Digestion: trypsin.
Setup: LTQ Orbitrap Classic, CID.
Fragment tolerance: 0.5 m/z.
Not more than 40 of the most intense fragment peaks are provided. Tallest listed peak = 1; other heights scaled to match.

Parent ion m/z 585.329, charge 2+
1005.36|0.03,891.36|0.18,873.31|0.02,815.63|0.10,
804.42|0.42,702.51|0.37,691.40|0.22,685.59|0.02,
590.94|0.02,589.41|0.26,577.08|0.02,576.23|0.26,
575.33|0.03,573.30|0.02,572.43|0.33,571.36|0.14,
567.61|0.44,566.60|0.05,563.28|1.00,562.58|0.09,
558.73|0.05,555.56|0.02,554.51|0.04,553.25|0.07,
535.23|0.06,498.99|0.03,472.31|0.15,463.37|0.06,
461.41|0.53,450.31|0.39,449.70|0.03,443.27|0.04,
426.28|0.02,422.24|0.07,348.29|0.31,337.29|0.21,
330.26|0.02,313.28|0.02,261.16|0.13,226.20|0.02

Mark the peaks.
* 261.16 = y2
* 348.29 = y3
* 461.41 = y4
* 589.41 = y5
* 702.51 = y6
* 815.63 = y7
* 472.31 = y8++
* 330.26 = y3-H2O
* 443.27 = y4-H2O
* 571.36 = y5-H2O
* 572.43 = y5-NH3
* 685.59 = y6-NH3
* 463.37 = y8-H2O++
* 337.29 = b3-H2O
* 450.31 = b4-H2O
* 691.40 = b6-H2O
* 576.23 = p-H2O++
* 573.30 = y5-NH3 isotope

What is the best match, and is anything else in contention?
EPQLLQLSNK, firm, 99%

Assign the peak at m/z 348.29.
At m/z 348.29: y3, corresponding to the last 3 residues (SNK), charge 1+.

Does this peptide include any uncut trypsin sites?
The peptide contains none.

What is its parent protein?
S8 family serine peptidase (KQP68_21420, A0AAQ2PL98), residues 90 to 99; the same sequence is also encoded elsewhere (other genes: 2).